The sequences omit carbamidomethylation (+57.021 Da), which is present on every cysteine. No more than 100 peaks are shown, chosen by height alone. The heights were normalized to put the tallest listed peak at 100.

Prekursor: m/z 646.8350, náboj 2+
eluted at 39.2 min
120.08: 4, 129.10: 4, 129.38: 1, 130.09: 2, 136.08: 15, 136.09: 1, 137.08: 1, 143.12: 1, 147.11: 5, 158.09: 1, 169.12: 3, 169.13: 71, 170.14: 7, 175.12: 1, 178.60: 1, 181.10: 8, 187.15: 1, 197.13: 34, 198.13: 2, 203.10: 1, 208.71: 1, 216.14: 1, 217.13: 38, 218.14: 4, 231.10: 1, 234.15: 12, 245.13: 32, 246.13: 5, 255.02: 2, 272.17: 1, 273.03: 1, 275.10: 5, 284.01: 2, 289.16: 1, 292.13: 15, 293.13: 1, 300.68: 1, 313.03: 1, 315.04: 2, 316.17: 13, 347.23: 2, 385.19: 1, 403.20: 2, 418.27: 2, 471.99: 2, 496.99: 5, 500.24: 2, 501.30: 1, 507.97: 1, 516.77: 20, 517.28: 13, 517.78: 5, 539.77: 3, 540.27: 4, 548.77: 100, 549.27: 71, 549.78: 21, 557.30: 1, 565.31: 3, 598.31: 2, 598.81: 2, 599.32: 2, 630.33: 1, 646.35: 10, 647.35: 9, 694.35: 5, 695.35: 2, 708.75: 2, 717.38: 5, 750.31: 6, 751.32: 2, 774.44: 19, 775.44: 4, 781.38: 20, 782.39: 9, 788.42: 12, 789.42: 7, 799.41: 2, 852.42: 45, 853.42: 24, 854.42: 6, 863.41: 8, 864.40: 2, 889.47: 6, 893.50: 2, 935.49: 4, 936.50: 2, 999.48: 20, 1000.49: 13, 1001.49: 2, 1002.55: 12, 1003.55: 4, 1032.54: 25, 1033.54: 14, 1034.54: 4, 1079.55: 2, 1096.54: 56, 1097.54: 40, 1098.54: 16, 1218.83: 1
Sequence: PVPFASEM[+15.9949]AISK
Chance of being right: 0.99
Modifications: oxidation on M8; Theoretical neutral mass: 1291.6482 Da; Explained intensity: 82%; Bonds covered: 11 of 11; Observed mass: 1291.655 Da
Assigned peaks: 120.08 imm. F, 129.10 y1-H2O, 130.09 y1-NH3, 147.11 y1, 169.13 a2, 170.14 a2 13C, 197.13 b2, 198.13 b2 13C, 216.14 y2-H2O, 217.13 int PF-CO, 218.14 int PF-CO 13C, 234.15 y2, 245.13 int PF, 246.13 int PF 13C, 316.17 int PFA, 347.23 y3, 403.20 int PFAS, 418.27 y4, 500.24 y9^2+, 501.30 y5-CH4SO, 516.77 y10-CH4SO^2+, 517.28 y10-CH4SO^2+ 13C, 517.78 y10-CH4SO^2+ 13C2, 539.77 y10-H2O^2+, 548.77 y10^2+, 549.27 y10^2+ 13C, 549.78 y10^2+ 13C2, 565.31 y5, 598.31 y11^2+, 598.81 y11^2+ 13C, 599.32 b6, 694.35 y6, 695.35 y6 13C, 717.38 y7-CH4SO, 781.38 y7, 782.39 y7 13C, 788.42 y8-CH4SO, 789.42 y8-CH4SO 13C, 852.42 y8, 853.42 y8 13C, 854.42 y8 13C2, 935.49 y9-CH4SO, 999.48 y9, 1000.49 y9 13C, 1001.49 y9 13C2, 1032.54 y10-CH4SO, 1033.54 y10-CH4SO 13C, 1034.54 y10-CH4SO 13C2, 1096.54 y10, 1097.54 y10 13C, 1098.54 y10 13C2

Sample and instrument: Sample: Homo sapiens. Protease: trypsin. The fragmentation method was HCD.